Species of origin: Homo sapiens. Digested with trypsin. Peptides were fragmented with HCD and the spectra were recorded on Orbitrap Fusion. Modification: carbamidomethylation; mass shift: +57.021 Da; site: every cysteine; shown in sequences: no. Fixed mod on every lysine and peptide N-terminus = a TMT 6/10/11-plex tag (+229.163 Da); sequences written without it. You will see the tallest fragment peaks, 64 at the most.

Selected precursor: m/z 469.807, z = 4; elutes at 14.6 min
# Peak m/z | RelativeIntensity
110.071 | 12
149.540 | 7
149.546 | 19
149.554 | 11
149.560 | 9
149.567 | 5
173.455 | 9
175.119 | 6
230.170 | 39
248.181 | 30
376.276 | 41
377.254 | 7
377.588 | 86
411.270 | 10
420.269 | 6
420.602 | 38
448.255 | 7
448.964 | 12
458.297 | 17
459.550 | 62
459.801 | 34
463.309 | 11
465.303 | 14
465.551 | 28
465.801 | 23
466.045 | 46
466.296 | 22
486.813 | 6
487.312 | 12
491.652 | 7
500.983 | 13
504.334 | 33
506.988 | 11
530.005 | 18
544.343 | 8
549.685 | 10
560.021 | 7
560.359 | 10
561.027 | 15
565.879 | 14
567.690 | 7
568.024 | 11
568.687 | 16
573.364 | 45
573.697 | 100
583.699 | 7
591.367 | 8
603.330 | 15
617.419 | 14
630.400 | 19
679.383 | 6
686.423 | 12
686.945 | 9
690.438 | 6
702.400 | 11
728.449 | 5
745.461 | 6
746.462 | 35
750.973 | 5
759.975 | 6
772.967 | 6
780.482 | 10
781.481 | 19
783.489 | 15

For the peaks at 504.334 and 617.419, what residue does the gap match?
The step is 113.085; leucine or isoleucine (L/I) has residue mass 113.084 and matches it.

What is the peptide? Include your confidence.
1. KKADELQK (prob. 95%)

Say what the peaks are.
230.170 intact tag, 376.276 y1, 377.588 b4 3+, 420.602 b5 3+, 458.297 b6 3+, 465.303 precursor-H2O 4+, 465.551 precursor-NH3 4+, 465.801 precursor-NH3 4+ isotope, 487.312 y2-NH3, 500.983 b7 3+, 504.334 y2, 565.879 b4 2+, 617.419 y3, 630.400 b5 2+, 686.945 b6 2+, 728.449 y4-H2O, 746.462 y4, 750.973 b7 2+

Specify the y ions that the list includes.
y1, y2, y3 and y4.